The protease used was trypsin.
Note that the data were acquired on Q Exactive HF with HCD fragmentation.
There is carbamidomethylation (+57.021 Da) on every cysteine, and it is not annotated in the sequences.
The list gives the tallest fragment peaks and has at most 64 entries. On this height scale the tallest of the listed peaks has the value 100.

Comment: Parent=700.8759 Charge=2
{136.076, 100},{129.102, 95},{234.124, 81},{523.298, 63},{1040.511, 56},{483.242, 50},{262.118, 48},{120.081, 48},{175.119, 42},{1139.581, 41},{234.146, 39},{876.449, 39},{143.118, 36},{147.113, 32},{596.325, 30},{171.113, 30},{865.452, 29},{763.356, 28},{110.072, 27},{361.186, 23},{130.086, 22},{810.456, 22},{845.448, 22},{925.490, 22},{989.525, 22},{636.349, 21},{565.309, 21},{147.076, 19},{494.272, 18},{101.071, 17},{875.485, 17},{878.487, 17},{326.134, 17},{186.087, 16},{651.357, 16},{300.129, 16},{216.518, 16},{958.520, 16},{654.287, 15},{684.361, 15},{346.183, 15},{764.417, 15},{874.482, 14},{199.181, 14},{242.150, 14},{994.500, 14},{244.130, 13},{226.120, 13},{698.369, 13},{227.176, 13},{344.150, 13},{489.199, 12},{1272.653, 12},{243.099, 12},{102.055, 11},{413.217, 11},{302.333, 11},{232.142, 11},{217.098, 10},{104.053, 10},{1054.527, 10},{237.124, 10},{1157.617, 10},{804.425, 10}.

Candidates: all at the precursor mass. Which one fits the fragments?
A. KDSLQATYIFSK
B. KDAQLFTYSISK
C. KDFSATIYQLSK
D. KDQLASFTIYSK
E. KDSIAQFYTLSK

Option B. Matched b and y ions per candidate: 5 for A, 10 for B, 6 for C, 6 for D and 6 for E.

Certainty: 99%
Marked peaks: Imm-Q (101.071), Imm-F (120.081), y1-H2O (129.102), y1-NH3 (130.086), Imm-Y (136.076), y1 (147.113), b2-H2O (226.120), y2 (234.146), b2 (244.130), y6 (698.369), b7 (804.425), y7 (845.448), y8 (958.520), b9 (1054.527), y10 (1157.617), y11 (1272.653)
Likely interfering peptide: NFVDDTLIHNGR (2+), giving y1 (175.119), y2 (232.142), b2 (262.118), y3 (346.183), b3 (361.186), y4 (483.242), y5 (596.325), y7 (810.456), y8 (925.490), y9 (1040.511), y10 (1139.581)